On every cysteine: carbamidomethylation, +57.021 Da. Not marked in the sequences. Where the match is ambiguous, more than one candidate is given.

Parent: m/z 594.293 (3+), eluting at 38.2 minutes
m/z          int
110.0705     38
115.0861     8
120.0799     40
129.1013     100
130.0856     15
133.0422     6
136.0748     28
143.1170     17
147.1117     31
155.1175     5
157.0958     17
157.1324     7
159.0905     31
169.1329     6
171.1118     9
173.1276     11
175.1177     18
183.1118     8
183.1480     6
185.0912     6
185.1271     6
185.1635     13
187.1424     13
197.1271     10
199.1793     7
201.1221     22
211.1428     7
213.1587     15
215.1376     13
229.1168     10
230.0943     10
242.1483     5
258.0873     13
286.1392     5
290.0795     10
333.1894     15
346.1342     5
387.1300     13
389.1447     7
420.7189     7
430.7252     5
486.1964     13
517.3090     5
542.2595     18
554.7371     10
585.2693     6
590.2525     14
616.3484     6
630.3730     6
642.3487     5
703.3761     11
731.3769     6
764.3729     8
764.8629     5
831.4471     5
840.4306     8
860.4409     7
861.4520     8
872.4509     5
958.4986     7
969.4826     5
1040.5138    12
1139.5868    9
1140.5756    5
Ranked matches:
1. GVPCEVVAEHADAIWK - 0.99
PTMs: only the fixed ones
Calculated mass: 1779.8614 Da
Backbone bonds with an ion: 9 of 15
Order not shown by the fragments: G1-V2, P3-V6, A11-D12, A13-I14
Peak identities: 129.1013: a2; 110.0705: H immonium; 159.0905: W immonium; 147.1117: y1; 542.2595: y14(3+); 157.0958: b2; 333.1894: y2; 130.0856: y1-17; 387.1300: PCE internal; 486.1964: VPCE internal; 1040.5138: y9; 703.3761: y6; 1139.5868: y10; 840.4306: y7; 420.7189: y7(2+); 389.1447: CEV internal; 133.0422: C(cam) immonium; 585.2693: PCEVV internal; 969.4826: y8; 517.3090: y4

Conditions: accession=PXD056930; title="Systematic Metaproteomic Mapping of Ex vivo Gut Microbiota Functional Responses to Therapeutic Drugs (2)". Enzyme used for proteolysis: trypsin. Acquired on Orbitrap Exploris 480 with HCD.